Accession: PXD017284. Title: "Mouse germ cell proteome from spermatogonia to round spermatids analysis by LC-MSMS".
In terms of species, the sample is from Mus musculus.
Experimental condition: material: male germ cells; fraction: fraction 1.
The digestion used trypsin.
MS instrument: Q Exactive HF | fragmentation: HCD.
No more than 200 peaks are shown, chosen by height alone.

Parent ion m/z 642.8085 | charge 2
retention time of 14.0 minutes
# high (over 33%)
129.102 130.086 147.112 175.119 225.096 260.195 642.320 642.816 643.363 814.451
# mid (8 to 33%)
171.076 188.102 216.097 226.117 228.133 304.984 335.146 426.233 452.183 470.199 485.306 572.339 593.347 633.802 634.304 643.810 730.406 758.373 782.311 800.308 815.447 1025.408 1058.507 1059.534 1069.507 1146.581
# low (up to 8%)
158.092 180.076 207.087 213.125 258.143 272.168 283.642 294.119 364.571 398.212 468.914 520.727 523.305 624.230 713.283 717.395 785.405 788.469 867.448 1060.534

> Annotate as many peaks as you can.
147.112 = y1 +K, 260.195 = y2 +L, 485.306 = y4 +PQ, 572.339 = y5 +S, 730.406 = y7 +SA, 216.097 = b2 +NT, 713.283 = b7, 800.308 = b8 +S, 129.102 = y1-H2O, 130.086 = y1-NH3, 624.230 = b6-H2O, 782.311 = b8-H2O, 188.102 = a2, 633.802 = precursor-H2O^2, 426.233 = int(SPQL), 634.304 = precursor-H2O^2 13C

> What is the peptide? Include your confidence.
NTDSHSASPQLK
Chance of being right: 0.99

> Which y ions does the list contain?
y1, y2, y4, y5 and y7.

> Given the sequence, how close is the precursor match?
theoretical_mz=642.8126; error=-6.3 ppm.